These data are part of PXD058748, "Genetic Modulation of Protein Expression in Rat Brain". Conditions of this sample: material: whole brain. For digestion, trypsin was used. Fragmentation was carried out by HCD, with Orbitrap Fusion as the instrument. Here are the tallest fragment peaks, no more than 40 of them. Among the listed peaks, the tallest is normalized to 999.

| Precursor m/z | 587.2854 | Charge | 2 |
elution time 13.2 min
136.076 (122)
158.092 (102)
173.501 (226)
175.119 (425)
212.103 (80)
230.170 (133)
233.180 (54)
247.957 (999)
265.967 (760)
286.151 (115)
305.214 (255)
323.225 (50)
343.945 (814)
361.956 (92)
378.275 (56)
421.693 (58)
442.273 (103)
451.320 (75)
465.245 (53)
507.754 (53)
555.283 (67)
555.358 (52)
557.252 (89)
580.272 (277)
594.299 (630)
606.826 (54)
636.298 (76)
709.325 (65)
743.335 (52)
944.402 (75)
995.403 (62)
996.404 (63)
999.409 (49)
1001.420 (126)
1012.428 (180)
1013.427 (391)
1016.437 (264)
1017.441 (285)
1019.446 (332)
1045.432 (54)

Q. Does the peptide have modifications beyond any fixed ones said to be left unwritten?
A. Yes, list a TMTpro tag on the N-terminus and carbamidomethylation on C1.

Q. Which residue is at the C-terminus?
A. Arginine (R).

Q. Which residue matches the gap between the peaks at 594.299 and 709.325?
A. The gap amounts to 115.026; the matching residue is aspartate (D) at residue mass 115.027.

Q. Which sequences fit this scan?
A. [TMTpro]-C[Carbamidomethyl]DYQGAR, probability 90%

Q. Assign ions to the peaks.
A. 175.119 y1; 594.299 y5; 709.325 y6; 465.245 b1; 580.272 b2; 743.335 b3; 158.092 y1-NH3; 286.151 y3-NH3; 136.076 imm. Y; 305.214 intact tag

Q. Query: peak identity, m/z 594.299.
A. The peak at m/z 594.299 is the ion y5, which here means the last 5 residues (YQGAR), charge 1+.

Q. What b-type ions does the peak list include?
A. b1, b2 and b3.

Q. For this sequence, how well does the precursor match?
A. -0.6 ppm, based on a calculated m/z of 587.2857.